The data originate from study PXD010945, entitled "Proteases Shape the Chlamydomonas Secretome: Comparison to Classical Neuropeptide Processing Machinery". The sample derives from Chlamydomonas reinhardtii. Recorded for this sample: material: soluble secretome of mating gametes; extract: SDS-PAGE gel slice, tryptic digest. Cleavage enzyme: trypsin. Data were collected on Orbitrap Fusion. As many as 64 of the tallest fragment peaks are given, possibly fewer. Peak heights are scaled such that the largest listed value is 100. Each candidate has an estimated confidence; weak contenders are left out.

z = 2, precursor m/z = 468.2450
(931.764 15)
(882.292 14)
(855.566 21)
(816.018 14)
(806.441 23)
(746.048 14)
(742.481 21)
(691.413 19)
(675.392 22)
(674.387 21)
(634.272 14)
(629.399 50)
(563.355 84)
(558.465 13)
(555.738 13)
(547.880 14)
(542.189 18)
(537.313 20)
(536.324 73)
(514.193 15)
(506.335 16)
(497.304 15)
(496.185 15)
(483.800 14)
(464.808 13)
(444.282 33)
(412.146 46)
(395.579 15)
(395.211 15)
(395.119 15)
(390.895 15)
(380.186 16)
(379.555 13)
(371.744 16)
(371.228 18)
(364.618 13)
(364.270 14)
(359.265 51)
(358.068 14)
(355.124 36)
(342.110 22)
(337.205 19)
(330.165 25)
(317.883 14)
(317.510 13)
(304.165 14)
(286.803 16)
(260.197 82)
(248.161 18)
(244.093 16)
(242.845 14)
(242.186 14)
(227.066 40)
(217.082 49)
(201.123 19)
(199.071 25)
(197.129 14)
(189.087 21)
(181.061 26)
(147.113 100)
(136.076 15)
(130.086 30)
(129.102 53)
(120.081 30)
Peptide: EDQGFVIK (prob. 0.99)
Modifications: none; Chemical formula: C42H66N10O14; Mass error: -0.6 ppm; Explained intensity: 47%; Bonds covered: 7 of 7; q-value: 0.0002; Protein: Glucose-1-phosphate adenylyltransferase (STA6, Q9LLL6); Location: 489-496; Taxon: Chlamydomonas reinhardtii; Precursor neutral mass: 934.475 Da
Annotated peaks:
m/z 120.081: immonium F
m/z 129.102: y1-H2O
m/z 130.086: y1-NH3
m/z 147.113: y1
m/z 217.082: a2
m/z 227.066: b2-H2O
m/z 242.186: y2-H2O
m/z 244.093: internal DQ
m/z 260.197: y2
m/z 304.165: internal GFV
m/z 355.124: b3-H2O
m/z 359.265: y3
m/z 395.211: y7-NH3^2
m/z 412.146: b4-H2O
m/z 506.335: y4
m/z 563.355: y5
m/z 674.387: y6-NH3
m/z 691.413: y6
m/z 806.441: y7